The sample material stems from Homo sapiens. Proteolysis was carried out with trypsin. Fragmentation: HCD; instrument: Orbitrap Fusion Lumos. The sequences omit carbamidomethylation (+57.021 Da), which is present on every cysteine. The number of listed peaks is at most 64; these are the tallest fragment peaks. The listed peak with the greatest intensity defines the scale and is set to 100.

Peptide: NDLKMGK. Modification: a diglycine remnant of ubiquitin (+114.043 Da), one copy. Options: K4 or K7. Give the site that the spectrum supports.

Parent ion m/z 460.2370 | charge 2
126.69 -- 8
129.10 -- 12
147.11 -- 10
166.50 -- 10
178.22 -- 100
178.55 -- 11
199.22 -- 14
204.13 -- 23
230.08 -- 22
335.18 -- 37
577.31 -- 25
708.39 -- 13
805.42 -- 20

Modified at K4: NDLK[GG]MGK. Fits K4, not K7: y1 at 147.11, y2 at 204.13 and y3 at 335.18.

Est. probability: 99%
Peaks accounted for:
mz,ion
147.11,y1 +K
204.13,y2 +G
335.18,y3 +M
577.31,y4 +K[GG]
805.42,y6 +DL
230.08,b2 +ND
129.10,y1-H2O